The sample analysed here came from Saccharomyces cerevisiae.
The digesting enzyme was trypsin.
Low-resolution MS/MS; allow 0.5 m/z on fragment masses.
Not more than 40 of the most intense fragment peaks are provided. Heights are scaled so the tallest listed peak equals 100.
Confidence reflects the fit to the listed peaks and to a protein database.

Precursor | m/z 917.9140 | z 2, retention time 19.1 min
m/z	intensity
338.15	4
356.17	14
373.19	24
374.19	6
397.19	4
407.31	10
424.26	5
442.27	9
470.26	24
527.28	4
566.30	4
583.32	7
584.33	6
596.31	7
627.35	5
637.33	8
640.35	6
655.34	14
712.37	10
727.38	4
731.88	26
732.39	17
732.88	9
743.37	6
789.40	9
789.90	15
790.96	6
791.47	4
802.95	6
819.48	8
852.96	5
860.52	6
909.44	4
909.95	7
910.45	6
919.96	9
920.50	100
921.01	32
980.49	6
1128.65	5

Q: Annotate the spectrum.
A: 424.26 (y3 +NYK), 596.31 (y5 +GD), 743.37 (y6 +F), 731.88 (y13 2+), 789.40 (y14 2+ +D), 373.19 (b3 +WAD), 470.26 (b4 +P), 583.32 (b5 +I), 640.35 (b6 +G), 727.38 (b7 +S), 407.31 (y3-NH3), 356.17 (b3-NH3), 566.30 (b5-NH3), 442.27 (a4), 374.19 (b3 M+1)

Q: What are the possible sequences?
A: {"WADPIGSTYTFGDNYK": "99%"}